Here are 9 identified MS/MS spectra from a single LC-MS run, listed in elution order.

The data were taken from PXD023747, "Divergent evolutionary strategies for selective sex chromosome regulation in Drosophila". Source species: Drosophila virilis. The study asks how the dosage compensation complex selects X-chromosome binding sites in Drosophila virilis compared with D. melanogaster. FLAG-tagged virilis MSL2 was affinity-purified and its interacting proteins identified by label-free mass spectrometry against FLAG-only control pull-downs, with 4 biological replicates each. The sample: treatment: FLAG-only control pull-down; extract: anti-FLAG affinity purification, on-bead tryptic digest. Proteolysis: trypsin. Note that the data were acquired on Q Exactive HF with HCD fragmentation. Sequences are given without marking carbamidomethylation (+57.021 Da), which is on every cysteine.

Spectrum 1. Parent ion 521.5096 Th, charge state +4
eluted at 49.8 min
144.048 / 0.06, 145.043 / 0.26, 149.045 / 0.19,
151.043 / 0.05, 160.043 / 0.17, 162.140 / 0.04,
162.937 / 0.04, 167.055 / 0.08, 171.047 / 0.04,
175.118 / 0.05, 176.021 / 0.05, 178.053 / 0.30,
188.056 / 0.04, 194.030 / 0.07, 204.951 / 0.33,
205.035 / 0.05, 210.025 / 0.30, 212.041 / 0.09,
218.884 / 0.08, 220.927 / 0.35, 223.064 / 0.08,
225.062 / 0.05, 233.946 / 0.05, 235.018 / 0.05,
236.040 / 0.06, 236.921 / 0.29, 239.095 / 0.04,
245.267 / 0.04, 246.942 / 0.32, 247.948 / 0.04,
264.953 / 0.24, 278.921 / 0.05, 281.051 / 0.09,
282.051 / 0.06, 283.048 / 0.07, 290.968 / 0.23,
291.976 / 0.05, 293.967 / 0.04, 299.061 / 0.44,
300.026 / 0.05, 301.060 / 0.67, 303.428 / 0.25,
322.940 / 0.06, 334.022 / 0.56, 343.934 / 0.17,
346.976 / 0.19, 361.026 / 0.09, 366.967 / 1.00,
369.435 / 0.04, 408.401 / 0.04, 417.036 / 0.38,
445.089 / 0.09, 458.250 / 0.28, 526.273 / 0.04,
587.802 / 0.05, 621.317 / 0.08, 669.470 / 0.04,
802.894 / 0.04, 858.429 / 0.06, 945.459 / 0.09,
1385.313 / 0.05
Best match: RFPGYSAETKSFNADVHR at M+1 (highly likely, 85%); else something else (less likely, 15%)
Modified residues: none
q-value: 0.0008
Peak labels: 175.12 y1, 526.27 y4, 858.43 y7, 945.46 y8, 587.80 y10^2+, 458.25 b4, 621.32 b5

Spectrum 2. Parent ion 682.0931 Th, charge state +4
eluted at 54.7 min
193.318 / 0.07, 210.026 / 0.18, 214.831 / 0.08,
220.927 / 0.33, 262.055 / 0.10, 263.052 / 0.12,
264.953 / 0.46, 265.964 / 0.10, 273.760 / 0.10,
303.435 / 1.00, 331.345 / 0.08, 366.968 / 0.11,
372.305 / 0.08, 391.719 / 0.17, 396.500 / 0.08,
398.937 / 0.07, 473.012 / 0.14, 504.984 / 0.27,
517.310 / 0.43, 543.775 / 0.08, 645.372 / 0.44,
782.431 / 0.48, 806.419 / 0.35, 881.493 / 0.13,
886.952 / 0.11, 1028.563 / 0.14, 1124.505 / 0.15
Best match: SGYGFINRNDTKEDVFVHQSAIAR at M+1 (highly likely, 90%)
Modified residues: none
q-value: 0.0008
Peak labels: 517.31 y5, 645.37 y6, 782.43 y7, 391.72 y7^2+, 881.49 y8, 1028.56 y9, 806.42 y21^3+, 1124.51 b10

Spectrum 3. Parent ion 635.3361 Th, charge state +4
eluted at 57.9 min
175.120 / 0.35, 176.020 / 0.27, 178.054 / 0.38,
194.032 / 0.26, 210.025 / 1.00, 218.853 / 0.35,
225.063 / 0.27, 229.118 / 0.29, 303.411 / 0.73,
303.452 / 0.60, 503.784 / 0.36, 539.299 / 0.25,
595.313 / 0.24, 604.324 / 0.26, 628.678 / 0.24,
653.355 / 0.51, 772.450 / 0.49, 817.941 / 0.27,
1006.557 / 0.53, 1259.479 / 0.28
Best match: TAAFKASEPSEIVEAPHSFIIHR at M+1 (highly likely, 90%)
Modified residues: none
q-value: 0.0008
Peak labels: 175.12 y1, 772.45 y6, 1006.56 y8, 503.78 y8^2+, 539.30 y9^2+, 653.36 y11^2+, 817.94 y14^2+, 595.31 y10-NH3^2+

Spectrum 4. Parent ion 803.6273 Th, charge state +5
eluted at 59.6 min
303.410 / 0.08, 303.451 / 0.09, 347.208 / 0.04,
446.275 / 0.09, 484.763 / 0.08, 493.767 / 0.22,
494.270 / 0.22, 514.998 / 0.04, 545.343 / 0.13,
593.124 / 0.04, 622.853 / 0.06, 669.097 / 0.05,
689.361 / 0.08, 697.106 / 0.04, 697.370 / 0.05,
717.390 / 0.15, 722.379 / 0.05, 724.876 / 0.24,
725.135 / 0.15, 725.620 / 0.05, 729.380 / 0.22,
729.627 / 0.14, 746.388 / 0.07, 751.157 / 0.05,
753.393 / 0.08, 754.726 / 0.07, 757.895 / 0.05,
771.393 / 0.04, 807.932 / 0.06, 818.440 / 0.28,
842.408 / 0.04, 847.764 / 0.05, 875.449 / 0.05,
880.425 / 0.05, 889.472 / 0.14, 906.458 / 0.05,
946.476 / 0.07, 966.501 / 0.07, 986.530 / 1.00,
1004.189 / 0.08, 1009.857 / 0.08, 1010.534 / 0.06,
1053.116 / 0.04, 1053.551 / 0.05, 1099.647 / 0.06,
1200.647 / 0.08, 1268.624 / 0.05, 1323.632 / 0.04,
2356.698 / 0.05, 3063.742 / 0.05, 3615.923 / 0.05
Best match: SGIVHIDETTEKCQIVSVHKPGFHLTIPATGDVVTAR at M+1 (highly likely, 90%)
Modified residues: only the fixed ones
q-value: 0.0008
Peak labels: 347.21 y3, 446.28 y4, 545.34 y5, 717.39 y7, 818.44 y8, 889.47 y9, 986.53 y10, 493.77 y10^2+, 1200.65 y12, 494.27 b5, 722.38 b7, 754.73 b20^3+, 1009.86 b27^3+, 484.76 y10-H2O^2+

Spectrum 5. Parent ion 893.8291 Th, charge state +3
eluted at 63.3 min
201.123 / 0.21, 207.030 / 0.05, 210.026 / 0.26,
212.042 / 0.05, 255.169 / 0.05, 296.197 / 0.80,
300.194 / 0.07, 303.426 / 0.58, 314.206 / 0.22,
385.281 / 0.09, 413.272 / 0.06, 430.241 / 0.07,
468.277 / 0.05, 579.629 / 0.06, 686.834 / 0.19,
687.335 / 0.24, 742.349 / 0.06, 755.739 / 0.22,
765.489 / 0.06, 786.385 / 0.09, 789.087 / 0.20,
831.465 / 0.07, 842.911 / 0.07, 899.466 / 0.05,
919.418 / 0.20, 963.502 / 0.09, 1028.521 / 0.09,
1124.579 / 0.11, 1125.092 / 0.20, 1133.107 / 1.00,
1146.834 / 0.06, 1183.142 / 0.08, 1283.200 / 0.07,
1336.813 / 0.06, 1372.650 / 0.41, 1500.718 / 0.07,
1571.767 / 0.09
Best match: ISIVPLEKLLAQPNNKSNNSSPGTR at M+2 (highly likely, 90%)
Modified residues: none
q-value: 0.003
Peak labels: 430.24 y4, 919.42 y9, 1372.65 y13, 686.83 y13^2+, 1500.72 y14, 1571.77 y15, 786.39 y15^2+, 842.91 y16^2+, 899.47 y17^2+, 963.50 y18^2+, 1133.11 y21^2+, 201.12 b2, 314.21 b3, 413.27 b4, 742.35 y14-NH3^2+, 1124.58 y21-NH3^2+, 296.20 b3-H2O, 385.28 a4, 300.19 internal SIV, 687.34 y13^2+ isotope

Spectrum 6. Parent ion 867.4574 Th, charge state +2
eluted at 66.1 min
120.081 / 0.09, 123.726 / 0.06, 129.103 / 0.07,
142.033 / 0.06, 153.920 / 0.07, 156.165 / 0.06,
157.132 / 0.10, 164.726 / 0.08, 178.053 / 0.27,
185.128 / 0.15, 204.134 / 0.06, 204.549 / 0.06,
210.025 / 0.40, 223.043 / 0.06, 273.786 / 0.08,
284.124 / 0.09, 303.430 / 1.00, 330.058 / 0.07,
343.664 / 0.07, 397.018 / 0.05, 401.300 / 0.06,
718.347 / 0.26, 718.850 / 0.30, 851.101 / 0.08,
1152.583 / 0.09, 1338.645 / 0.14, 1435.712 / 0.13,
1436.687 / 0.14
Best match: ALLPGEGAAMAAYIAEGK at M+1 (highly likely, 90%)
Modified residues: none
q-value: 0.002
Peak labels: 204.13 y2, 1152.58 y12, 1338.65 y14, 1435.71 y15, 718.35 y15^2+, 185.13 b2, 129.10 y1-H2O, 157.13 a2, 284.12 internal PGE, 718.85 y15^2+ isotope

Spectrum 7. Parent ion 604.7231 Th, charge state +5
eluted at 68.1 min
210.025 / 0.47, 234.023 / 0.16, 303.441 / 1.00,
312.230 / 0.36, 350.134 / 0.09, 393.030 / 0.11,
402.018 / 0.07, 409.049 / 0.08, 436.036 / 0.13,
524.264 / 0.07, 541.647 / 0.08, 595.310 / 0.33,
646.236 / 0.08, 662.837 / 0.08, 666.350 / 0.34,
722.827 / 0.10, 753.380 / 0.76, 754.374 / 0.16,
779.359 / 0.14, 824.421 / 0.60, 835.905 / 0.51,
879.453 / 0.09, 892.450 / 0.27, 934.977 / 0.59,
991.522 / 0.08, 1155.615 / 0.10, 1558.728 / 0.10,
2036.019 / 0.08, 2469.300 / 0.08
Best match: VVLLTDDAGNRAKAEAEDILVASAADYVK at M+2 (highly likely, 90%)
Modified residues: none
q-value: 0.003
Peak labels: 595.31 y5, 666.35 y6, 753.38 y7, 824.42 y8, 312.23 b3, 934.98 b18^2+, 991.52 b19^2+, 350.13 internal ADY

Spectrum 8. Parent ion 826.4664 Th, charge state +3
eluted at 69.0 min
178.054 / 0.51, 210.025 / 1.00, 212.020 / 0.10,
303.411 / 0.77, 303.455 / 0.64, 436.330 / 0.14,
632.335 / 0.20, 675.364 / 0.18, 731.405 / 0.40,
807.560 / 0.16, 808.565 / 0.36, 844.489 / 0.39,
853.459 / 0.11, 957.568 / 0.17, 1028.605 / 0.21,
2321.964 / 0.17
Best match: LALKHSLVGAEDDVALIVTDLQR at M+1 (highly likely, 90%)
Modified residues: none
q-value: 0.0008
Peak labels: 632.34 y5, 731.41 y6, 844.49 y7, 957.57 y8, 1028.61 y9, 675.36 b13^2+

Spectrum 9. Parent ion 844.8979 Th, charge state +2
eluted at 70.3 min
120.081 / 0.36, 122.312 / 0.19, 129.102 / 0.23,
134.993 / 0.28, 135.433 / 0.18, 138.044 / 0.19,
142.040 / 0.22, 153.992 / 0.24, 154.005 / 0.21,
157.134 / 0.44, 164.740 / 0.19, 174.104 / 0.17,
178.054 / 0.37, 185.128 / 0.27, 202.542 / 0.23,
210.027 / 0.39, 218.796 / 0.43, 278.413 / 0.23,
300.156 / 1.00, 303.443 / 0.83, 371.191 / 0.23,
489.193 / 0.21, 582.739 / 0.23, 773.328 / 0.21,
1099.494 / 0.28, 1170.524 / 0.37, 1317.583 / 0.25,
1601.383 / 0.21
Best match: ALDAFADFDDFALEK at M+1 (highly likely, 90%)
Modified residues: none
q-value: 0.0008
Peak labels: 1099.49 y9, 1170.52 y10, 1317.58 y11, 185.13 b2, 300.16 b3, 371.19 b4, 129.10 y1-H2O, 157.13 a2, 120.08 imm. F